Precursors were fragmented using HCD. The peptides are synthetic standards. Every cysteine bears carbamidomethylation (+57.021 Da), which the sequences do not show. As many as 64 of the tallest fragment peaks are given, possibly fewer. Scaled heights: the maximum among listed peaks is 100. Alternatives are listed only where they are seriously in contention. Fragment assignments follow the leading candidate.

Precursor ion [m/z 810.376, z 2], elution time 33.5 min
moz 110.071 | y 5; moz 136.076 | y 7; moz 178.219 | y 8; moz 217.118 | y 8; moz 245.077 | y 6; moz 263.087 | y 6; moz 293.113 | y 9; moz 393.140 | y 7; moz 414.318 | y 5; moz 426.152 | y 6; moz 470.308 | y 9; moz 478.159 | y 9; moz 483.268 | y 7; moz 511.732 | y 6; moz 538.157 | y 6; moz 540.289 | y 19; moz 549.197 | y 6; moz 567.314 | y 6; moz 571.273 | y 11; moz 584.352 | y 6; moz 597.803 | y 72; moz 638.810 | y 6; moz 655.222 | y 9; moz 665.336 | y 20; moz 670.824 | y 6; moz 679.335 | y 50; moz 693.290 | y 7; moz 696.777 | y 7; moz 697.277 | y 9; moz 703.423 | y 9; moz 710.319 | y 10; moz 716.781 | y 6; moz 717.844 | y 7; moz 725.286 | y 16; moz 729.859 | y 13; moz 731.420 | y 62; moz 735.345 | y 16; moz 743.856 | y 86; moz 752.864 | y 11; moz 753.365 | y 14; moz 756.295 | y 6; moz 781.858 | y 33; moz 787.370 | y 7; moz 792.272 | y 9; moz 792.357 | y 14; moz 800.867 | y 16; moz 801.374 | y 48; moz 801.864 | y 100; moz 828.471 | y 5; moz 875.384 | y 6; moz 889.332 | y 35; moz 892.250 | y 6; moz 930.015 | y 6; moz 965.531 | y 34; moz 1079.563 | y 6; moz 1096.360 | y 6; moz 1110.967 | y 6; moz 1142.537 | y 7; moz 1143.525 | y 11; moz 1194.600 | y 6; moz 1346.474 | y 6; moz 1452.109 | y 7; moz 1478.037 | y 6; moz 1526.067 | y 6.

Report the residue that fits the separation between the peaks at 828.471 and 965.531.
The two peaks differ by 137.060; this matches histidine (H), residue mass 137.059.

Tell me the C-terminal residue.
That is aspartate (D).

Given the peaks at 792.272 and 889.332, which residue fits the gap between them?
Between the peaks lies a gap of 97.060, matching proline (P), for which the residue mass is 97.053.

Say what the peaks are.
263.087 y2 +ED
426.152 y3 +Y
655.222 y5 +ND
792.272 y6 +H
889.332 y7 +P
710.319 y11^2+
470.308 b4
584.352 b5 +N
731.420 b6 +F
828.471 b7 +P
965.531 b8 +H
483.268 b8^2+
540.289 b9^2+ +N
1194.600 b10 +D
597.803 b10^2+
679.335 b11^2+ +Y
743.856 b12^2+ +E
245.077 y2-H2O
670.824 b11-NH3^2+
735.345 b12-NH3^2+
703.423 a6
801.374 precursor-H2O^2+
801.864 precursor-NH3^2+
293.113 internal YE
393.140 internal NDY
756.295 internal PHNDYE
110.071 imm(H)
136.076 imm(Y)

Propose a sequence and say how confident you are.
LSLRNFPHNDYED
How sure: 99%

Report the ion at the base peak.
For m/z 801.864, the assignment is precursor-NH3^2+: the whole peptide after loss of ammonia.

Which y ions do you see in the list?
y2, y3, y5, y6, y7 and y11.